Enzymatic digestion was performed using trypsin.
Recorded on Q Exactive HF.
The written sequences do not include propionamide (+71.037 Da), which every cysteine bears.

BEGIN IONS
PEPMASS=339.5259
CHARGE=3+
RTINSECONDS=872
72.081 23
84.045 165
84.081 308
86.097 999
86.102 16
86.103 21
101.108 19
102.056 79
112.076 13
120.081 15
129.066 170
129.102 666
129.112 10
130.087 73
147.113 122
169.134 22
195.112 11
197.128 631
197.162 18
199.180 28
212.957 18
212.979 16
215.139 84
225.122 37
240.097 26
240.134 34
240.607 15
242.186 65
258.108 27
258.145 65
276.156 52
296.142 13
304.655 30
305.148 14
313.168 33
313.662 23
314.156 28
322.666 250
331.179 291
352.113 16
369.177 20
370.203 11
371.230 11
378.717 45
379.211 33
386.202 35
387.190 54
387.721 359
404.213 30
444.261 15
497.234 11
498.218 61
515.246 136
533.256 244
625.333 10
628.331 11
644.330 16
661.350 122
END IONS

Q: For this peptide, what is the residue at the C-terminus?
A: That is lysine (K).

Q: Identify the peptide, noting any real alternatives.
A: EILKEQEK
Chance of being right: 98%

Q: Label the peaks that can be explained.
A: 147.113 [y1]; 276.156 [y2]; 404.213 [y3]; 533.256 [y4]; 661.350 [y5]; 331.179 [y5²⁺]; 387.721 [y6²⁺]; 444.261 [y7²⁺]; 129.102 [y1-H2O]; 130.087 [y1-NH3]; 258.145 [y2-H2O]; 386.202 [y3-H2O]; 387.190 [y3-NH3]; 515.246 [y4-H2O]; 644.330 [y5-NH3]; 322.666 [y5-NH3²⁺]; 378.717 [y6-H2O²⁺]; 379.211 [y6-NH3²⁺]; 225.122 [b2-H2O]; 102.056 [a1]; 215.139 [a2]; 240.097 [EQ-H2O internal]; 242.186 [LK internal]; 258.108 [EQ internal]; 371.230 [LKE internal]; 84.045 [imm E-H2O]; 84.081 [imm K-NH3]; 86.097 [imm L/I]; 101.108 [imm K]

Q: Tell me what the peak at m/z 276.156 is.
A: The ion y2 accounts for m/z 276.156: the last 2 residues (EK), charge 1+.

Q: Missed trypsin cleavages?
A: Missed cleavages: 1; C-terminal to K4.